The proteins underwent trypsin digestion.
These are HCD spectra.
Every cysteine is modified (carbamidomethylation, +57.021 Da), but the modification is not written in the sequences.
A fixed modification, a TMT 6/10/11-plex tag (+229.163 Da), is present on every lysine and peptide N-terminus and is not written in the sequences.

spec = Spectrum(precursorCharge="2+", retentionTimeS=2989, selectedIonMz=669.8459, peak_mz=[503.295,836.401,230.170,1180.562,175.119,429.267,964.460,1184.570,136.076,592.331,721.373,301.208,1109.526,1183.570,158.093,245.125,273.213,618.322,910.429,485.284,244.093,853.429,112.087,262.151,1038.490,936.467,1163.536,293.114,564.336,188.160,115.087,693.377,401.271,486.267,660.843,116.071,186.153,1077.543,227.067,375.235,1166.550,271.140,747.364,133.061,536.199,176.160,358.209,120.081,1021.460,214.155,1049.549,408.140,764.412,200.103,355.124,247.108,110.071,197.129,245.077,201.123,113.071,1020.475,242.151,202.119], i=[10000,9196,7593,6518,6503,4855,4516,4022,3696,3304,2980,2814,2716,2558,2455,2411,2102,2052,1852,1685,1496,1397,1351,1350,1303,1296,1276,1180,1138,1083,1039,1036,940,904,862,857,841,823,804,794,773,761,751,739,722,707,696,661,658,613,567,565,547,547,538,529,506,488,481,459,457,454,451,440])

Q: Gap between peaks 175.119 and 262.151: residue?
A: Subtraction gives 87.032, which matches the residue mass of serine (S) (87.032).

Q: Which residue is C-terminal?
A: R (arginine).

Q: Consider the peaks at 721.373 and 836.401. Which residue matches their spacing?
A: Peak-to-peak difference 115.028; matches aspartate (D), residue mass 115.027.

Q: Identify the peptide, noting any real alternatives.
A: AQYQ(+0.98)DQLSR, 0.99

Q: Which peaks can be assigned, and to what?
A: 112.087 imm R-NH3; 136.076 imm Y; 158.093 y1-NH3; 175.119 y1; 201.123 internal LS; 214.155 internal QL-CO; 230.170 whole tag; 242.151 internal QL; 244.093 internal DQ; 245.077 internal Q(+0.98)D; 245.125 y2-NH3; 262.151 y2; 273.213 a1; 293.114 internal YQ(+0.98); 301.208 b1; 358.209 y3-NH3; 375.235 y3; 401.271 a2; 408.140 internal YQ(+0.98)D; 429.267 b2; 485.284 y4-H2O; 486.267 y4-NH3; 503.295 y4; 536.199 internal QYQ(+0.98)D; 564.336 a3; 592.331 b3; 618.322 y5; 660.843 p-H2O²⁺; 693.377 a4; 721.373 b4; 747.364 y6; 836.401 b5; 910.429 y7; 936.467 a6; 964.460 b6; 1020.475 y8-H2O; 1021.460 y8-NH3; 1038.490 y8; 1049.549 a7; 1077.543 b7